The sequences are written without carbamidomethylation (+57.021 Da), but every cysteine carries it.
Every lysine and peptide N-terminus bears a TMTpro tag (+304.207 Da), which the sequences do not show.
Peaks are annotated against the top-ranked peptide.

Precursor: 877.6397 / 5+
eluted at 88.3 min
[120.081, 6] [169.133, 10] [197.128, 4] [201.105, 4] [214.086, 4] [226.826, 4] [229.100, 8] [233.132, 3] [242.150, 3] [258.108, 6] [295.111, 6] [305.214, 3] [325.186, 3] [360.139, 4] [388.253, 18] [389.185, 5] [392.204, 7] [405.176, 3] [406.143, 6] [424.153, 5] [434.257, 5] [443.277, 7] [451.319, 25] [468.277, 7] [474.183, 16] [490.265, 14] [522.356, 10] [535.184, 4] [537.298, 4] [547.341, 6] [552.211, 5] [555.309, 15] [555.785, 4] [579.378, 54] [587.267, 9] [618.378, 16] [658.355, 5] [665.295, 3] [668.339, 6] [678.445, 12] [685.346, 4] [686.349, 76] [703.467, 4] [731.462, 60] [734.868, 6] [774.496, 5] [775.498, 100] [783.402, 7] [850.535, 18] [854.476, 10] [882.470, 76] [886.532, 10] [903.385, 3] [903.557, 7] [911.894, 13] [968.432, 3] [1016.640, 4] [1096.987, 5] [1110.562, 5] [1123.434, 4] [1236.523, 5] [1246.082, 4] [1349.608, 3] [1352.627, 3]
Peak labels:
y1 +K	451.319
y2 +A	522.356
y3 +G	579.378
y4 +V	678.445
y5 +P	775.498
y5++	388.253
y6 +Q	903.557
y7 +I	1016.640
b1 +Y	468.277
b2 +S	555.309
b3 +M	686.349
b4 +P	783.402
b5 +V	882.470
b7 +PM	1110.562
b22++	1352.627
y6-NH3	886.532
b2-H2O	537.298
b3-H2O	668.339
a3	658.355
a5	854.476
int(PV-CO)	169.133
int(PV)	197.128
int(MP-CO)	201.105
int(MP)	229.100
int(IQ)	242.150
int(QE)	258.108
int(FM[Oxidation])	295.111
int(QPV)	325.186
int(PMM)	360.139
int(M[Oxidation]IQ)	389.185
int(QEF)	405.176
int(EFM[Oxidation]-H2O)	406.143
int(EFM[Oxidation])	424.153
int(PMMN)	474.183
int(QEFM[Oxidation])	552.211
int(PMMNI)	587.267
immonium F	120.081
intact tag	305.214
Candidates:
1) YSMPVPMMNIINGGEHADNNVDIQEFM[Oxidation]IQPVGAK, 90%
PTMs: oxidation on M27
Precursor error: -0.8 ppm
Matched intensity: 72%
Bonds covered: 14 of 33
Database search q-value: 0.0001
Order not shown by the fragments: P6-M7, M8-D22, I23-M27

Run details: enzyme=trypsin. The experiment used Orbitrap Fusion Lumos as its mass spectrometer.